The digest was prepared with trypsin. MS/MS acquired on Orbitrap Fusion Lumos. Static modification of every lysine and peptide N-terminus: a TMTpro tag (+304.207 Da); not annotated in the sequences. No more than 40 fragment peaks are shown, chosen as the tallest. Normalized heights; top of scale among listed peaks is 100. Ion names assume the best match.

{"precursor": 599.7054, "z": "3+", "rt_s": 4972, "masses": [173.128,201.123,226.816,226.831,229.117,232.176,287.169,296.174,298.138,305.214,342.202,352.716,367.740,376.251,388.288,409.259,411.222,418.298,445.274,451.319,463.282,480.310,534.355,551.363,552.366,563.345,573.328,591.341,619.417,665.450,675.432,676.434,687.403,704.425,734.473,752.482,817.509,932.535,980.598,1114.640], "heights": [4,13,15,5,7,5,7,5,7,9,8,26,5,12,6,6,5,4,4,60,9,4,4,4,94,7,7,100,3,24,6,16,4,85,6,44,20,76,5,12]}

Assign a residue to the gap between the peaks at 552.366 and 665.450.
The residue mass of leucine or isoleucine (L/I) is 113.084, which matches the gap of 113.084.

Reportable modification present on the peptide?
No reportable modification.

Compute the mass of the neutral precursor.
1796.094 Da, which is the difference m/z − 1.00728 multiplied by 3.

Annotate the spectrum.
451.32: y1, 552.37: y2, 665.45: y3, 752.48: y4, 980.60: y6, 376.25: b1, 463.28: b2, 591.34: b3, 704.43: b4, 817.51: b5, 932.54: b6, 534.36: y2-H2O, 734.47: y4-H2O, 367.74: y4-H2O++, 445.27: b2-H2O, 573.33: b3-H2O, 687.40: b4-NH3, 1114.64: b8-H2O, 563.35: a3, 676.43: a4, 173.13: IS-CO internal, 201.12: IS internal, 229.12: LD internal, 342.20: LLD internal, 305.21: cleaved tag

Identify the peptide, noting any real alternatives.
ASQLLDISLTK
P(correct): 99%

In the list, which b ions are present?
b1, b2, b3, b4, b5 and b6.